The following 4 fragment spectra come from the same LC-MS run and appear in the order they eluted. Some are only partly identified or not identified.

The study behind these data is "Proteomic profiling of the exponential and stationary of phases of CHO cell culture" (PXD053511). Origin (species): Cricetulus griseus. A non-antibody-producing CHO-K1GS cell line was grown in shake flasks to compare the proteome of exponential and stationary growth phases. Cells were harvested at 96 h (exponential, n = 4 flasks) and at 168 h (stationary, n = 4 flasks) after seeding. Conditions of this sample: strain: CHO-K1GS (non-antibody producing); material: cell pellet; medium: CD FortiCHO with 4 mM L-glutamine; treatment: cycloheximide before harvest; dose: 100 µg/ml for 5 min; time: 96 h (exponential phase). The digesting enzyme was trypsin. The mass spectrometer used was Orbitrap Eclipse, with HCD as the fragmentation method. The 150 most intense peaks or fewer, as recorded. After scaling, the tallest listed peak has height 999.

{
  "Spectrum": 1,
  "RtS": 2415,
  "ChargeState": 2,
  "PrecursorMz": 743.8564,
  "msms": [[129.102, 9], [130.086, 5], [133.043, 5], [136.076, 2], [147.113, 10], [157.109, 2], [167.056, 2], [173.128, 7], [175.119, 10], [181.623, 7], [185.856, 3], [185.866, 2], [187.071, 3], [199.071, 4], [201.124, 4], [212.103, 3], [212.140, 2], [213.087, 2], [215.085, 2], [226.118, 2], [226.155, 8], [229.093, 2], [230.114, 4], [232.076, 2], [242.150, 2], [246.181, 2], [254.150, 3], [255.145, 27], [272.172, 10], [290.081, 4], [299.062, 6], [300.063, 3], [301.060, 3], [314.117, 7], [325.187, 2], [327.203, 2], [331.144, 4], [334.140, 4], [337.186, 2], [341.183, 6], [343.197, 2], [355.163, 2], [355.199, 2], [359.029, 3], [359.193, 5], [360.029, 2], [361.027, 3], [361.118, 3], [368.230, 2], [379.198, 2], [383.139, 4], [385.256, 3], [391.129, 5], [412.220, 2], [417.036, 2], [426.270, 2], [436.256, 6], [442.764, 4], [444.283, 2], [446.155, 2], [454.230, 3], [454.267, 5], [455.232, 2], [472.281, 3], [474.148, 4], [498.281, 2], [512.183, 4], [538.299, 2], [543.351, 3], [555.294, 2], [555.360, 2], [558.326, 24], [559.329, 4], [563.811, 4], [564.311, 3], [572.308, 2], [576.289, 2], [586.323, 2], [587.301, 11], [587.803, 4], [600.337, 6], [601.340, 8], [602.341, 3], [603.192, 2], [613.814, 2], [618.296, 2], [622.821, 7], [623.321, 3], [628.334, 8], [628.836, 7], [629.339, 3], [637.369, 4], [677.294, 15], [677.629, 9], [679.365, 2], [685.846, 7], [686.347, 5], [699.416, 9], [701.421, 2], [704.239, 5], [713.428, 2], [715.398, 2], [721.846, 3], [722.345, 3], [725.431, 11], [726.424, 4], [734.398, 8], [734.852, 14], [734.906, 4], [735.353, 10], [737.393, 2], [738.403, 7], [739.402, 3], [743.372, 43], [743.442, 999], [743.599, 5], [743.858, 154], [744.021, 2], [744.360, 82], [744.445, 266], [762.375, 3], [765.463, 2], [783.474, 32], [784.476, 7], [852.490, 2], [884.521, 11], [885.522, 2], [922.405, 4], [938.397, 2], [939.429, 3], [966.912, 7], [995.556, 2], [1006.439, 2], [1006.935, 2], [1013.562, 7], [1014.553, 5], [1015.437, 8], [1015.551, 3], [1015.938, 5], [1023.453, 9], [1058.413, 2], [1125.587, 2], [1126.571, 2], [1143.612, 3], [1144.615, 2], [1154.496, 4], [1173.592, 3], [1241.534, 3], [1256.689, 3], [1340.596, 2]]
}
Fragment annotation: 133.043 is imm C(cam); 157.109 is y1-18; 175.119 is y1; 255.145 is y2-17; 272.172 is y2; 355.163 is b4-18; 368.230 is y3-17; 385.256 is y3; 601.340 is y5-18; 602.341 is y5-18 13C; 734.852 is parent-18^2; 735.353 is parent-18^2 13C; 743.858 is parent^2; 744.360 is parent^2 13C
Rank 1: VASDSC(cam)FTFSIPR
Confidence: tentative

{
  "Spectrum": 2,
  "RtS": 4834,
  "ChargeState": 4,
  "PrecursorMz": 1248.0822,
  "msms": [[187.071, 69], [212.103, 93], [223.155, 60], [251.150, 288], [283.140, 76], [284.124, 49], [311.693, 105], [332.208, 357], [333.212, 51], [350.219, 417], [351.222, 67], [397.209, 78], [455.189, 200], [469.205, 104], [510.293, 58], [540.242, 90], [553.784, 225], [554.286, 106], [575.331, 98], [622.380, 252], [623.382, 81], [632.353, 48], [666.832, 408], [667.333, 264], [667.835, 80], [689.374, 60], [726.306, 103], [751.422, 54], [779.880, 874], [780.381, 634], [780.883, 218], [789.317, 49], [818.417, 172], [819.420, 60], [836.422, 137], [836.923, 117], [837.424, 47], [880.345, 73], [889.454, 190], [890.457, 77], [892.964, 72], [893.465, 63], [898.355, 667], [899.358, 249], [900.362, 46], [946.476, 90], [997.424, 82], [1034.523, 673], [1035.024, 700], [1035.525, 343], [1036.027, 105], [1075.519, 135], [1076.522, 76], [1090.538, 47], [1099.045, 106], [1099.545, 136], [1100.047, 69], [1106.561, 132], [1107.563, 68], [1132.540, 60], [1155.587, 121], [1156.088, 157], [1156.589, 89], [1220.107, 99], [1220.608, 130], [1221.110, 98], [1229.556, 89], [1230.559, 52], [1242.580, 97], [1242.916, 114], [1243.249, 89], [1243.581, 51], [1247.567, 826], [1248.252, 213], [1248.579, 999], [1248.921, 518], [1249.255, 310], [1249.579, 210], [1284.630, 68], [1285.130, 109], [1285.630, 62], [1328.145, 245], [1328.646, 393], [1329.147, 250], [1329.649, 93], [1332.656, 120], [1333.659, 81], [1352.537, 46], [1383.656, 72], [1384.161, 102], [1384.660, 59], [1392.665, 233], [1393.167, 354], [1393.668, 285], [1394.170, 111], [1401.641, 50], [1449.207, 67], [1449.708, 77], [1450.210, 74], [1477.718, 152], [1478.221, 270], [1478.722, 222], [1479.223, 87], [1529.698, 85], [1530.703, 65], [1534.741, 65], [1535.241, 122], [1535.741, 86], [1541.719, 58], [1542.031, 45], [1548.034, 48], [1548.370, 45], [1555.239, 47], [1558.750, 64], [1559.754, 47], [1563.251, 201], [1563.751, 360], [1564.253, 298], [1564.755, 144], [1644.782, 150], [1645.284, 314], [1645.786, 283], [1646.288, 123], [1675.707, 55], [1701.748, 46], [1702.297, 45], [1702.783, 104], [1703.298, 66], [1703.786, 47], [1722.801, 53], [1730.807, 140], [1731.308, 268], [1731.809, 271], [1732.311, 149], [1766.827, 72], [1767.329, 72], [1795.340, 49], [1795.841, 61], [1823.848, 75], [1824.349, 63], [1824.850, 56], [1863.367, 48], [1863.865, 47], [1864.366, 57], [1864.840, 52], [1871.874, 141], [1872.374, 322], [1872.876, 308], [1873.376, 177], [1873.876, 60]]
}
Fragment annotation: none
Rank 1: not identified

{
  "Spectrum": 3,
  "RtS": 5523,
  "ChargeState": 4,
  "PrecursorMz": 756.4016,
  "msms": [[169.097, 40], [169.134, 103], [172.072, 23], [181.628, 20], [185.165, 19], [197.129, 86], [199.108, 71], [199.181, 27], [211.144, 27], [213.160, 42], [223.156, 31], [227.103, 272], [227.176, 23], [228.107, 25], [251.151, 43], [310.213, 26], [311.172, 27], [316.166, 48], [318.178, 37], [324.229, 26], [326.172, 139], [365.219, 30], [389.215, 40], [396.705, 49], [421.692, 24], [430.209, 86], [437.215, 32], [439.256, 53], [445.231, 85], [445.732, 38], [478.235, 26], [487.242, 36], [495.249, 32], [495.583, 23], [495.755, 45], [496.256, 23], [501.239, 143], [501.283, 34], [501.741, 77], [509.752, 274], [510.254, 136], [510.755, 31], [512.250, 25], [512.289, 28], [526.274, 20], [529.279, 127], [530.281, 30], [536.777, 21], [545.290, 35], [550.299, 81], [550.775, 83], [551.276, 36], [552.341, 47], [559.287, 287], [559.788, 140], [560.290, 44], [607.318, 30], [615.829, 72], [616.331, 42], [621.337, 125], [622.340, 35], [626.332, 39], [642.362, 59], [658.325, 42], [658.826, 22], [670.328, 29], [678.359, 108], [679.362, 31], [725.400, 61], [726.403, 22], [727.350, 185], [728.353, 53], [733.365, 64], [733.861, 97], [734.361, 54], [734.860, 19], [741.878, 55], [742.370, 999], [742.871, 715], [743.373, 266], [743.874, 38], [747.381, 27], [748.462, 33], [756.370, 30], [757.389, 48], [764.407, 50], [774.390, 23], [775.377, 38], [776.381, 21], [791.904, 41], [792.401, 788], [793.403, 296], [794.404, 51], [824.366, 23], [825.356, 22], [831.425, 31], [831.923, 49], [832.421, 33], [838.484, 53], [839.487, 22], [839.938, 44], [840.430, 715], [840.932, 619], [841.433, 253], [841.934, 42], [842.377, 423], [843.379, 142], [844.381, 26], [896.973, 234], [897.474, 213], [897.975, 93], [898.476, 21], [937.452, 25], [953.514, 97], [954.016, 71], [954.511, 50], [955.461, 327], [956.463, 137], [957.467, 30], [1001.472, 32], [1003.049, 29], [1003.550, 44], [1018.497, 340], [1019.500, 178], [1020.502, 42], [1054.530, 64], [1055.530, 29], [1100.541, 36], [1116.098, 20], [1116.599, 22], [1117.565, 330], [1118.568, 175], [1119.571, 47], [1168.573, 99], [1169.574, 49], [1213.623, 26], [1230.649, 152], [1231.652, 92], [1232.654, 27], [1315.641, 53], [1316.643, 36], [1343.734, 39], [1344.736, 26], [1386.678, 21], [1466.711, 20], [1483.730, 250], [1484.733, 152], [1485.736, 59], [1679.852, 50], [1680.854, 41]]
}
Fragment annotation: none
Rank 1: no reliable match

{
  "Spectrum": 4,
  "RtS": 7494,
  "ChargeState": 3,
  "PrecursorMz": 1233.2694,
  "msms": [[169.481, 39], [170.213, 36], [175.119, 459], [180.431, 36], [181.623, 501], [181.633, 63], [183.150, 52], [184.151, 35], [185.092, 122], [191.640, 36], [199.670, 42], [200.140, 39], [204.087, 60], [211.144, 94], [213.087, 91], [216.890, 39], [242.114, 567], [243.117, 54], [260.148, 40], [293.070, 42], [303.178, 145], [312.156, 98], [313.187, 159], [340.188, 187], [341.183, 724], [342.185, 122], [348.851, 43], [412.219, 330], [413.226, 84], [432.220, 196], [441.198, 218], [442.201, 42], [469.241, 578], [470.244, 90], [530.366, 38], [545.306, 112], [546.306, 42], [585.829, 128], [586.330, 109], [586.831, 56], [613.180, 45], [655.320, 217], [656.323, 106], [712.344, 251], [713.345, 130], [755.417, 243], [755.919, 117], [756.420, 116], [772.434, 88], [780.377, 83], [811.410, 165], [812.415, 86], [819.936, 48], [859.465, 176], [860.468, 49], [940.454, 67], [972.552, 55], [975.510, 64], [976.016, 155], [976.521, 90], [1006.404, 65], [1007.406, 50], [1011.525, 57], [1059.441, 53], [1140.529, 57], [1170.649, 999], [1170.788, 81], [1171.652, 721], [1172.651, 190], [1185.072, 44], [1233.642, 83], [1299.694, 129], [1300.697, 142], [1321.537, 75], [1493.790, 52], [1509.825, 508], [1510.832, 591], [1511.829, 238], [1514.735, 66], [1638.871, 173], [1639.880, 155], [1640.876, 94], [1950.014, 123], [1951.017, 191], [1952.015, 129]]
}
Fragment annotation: none
Rank 1: no confident match